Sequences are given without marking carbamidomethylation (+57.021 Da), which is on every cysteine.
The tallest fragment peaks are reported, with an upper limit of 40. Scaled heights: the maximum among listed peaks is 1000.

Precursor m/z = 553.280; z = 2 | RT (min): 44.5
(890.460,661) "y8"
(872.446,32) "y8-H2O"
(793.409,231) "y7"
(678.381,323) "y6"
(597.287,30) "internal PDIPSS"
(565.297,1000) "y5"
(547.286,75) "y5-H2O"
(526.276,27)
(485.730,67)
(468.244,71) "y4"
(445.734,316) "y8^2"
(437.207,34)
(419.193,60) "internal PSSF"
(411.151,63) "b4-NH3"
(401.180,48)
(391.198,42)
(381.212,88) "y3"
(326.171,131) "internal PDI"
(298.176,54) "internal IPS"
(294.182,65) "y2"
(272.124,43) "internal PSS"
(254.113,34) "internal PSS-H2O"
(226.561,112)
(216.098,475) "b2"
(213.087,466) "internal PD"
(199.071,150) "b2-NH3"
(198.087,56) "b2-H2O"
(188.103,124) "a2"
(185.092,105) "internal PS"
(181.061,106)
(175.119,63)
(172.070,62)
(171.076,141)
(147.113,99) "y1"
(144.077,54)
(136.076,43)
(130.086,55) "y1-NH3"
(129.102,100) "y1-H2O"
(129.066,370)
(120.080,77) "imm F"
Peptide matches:
1. TNPDIPSSFK (99%)
Mods: none | Molecular formula: C49H76N12O17 | Bond coverage: 8 of 9 | Observed mass: 1104.545 Da | Stretches of unproven order: T1-N2

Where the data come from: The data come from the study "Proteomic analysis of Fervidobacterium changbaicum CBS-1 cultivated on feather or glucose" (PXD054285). Organism: Fervidobacterium changbaicum. Sample details: strain: CBS-1; genome: CP026721. Proteins were cut into peptides with trypsin. The measurements were made on Orbitrap Exploris 480.